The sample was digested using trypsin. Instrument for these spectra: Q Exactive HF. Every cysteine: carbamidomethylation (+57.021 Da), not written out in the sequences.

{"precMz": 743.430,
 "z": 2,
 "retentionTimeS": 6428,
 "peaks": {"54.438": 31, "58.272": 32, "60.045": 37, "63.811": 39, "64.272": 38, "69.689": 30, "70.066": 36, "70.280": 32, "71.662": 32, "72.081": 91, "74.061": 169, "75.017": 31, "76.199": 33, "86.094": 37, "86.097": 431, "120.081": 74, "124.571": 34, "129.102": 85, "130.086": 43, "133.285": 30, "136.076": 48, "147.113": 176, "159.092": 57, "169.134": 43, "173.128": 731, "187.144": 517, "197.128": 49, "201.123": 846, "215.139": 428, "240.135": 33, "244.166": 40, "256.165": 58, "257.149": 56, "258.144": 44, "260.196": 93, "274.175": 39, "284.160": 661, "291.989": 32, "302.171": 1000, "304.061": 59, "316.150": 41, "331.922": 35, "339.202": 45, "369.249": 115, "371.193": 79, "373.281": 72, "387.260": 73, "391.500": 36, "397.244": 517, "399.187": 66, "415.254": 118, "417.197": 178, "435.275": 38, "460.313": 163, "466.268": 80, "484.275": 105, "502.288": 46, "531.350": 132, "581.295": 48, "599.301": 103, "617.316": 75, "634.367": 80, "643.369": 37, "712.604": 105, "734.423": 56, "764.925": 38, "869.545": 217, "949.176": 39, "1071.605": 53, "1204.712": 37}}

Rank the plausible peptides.
SLTLSDPLQASLLK (prob. 99%)

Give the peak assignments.
302.171 b3
201.123 b2
173.128 a2
284.160 b3-H2O
187.144 internal-LT-CO
397.244 b4-H2O
86.097 immonium L/I
215.139 internal-LT
869.545 y8
417.197 internal-TLSD
147.113 y1
74.061 immonium T
460.313 y4
531.350 y5
415.254 b4
484.275 b5-H2O
599.301 b6-H2O
260.196 y2
129.102 y1-H2O
634.367 y12-H2O(2+)
617.316 b6
387.260 a4
373.281 y3
734.423 parent-H2O(2+)
1071.605 y10
197.128 internal-LT-H2O
502.288 b5
339.202 internal-PLQ
130.086 y1-NH3
316.150 internal-LSD
274.175 a3
435.275 y8(2+)
643.369 y12(2+)
60.045 a1
70.066 immonium P